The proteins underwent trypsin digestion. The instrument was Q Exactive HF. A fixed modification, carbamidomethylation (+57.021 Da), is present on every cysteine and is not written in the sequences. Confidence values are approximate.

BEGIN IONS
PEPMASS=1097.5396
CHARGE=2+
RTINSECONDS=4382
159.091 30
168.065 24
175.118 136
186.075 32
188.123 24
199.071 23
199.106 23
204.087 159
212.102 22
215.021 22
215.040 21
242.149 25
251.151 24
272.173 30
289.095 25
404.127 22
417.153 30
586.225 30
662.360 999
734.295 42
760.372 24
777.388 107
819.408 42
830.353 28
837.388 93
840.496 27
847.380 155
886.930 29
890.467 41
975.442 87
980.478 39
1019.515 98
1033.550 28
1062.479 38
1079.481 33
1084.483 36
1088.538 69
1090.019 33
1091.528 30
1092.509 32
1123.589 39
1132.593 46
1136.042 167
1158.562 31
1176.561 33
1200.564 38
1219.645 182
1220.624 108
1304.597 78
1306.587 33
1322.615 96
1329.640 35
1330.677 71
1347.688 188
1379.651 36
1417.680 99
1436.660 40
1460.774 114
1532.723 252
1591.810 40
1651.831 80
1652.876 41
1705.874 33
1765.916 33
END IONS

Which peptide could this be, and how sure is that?
KACENMIQSLELDPNLYR
Estimated probability: 0.99
Other contenders: none

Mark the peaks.
y_1 (175.118), internal PN (212.102), internal IQ (242.149), b_5-NH3 (586.225), y_5 (662.360), b_6 (734.295), y_6 (777.388), b_7-NH3 (830.353), b_7 (847.380), y_7 (890.467), b_8 (975.442), y_8 (1019.515), b_9 (1062.479), p-H2O(2+) (1088.538), y_9 (1132.593), b_11 (1304.597), y_11 (1347.688), b_12 (1417.680), y_12 (1460.774), y_13 (1591.810), y_14 (1705.874)

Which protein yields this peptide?
Myosin heavy chain, non-muscle (A0A7M7PWB7), residues 756 to 773; the same sequence is also encoded elsewhere (other genes: 3).

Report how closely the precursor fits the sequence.
The m/z should be 1097.5352 in theory, so the error is +4.0 ppm.

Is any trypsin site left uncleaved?
missed=1; after K1.